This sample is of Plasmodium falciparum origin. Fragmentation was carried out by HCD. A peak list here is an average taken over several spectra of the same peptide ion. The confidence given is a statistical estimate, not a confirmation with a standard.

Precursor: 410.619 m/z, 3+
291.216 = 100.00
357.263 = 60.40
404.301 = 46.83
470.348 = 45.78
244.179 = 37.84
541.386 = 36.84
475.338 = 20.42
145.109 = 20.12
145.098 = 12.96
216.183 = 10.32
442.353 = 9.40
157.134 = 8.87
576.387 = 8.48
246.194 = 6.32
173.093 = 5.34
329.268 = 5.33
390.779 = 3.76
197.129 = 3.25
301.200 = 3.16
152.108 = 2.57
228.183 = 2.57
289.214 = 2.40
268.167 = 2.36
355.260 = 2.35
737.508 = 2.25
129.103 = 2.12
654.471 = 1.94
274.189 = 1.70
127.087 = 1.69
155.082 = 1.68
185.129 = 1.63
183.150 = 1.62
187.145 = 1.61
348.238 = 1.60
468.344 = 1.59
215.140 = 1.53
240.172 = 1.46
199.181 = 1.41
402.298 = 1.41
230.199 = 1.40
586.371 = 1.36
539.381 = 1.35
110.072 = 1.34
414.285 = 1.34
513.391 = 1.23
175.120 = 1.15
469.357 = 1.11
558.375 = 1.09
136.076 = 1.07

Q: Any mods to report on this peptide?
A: Yes, this peptide carries an iTRAQ 4-plex tag on the N-terminus and an iTRAQ 4-plex tag on K9.

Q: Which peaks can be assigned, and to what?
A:
291.216 y1
404.301 y2
475.338 y3
576.387 y4
244.179 b1
357.263 b2
470.348 b3
541.386 b4
654.471 b5
274.189 y1-NH3
558.375 y4-H2O
737.508 b6-H2O
216.183 a1
329.268 a2
442.353 a3
513.391 a4
145.098 int(TA-CO)
155.082 int(TA-H2O)
157.134 int(IA-CO)
173.093 int(TA)
185.129 int(IA)
187.145 int(LT-CO)
197.129 int(LT-H2O)
215.140 int(LT)
145.109 tag ion

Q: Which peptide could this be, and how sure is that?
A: (+144.10)-VIIALTAIK(+144.10)
ID confidence: 99%

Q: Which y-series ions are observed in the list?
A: y1, y2, y3 and y4.

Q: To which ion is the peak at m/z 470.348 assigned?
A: m/z 470.348: b3, the first 3 residues (VII), charge 1+.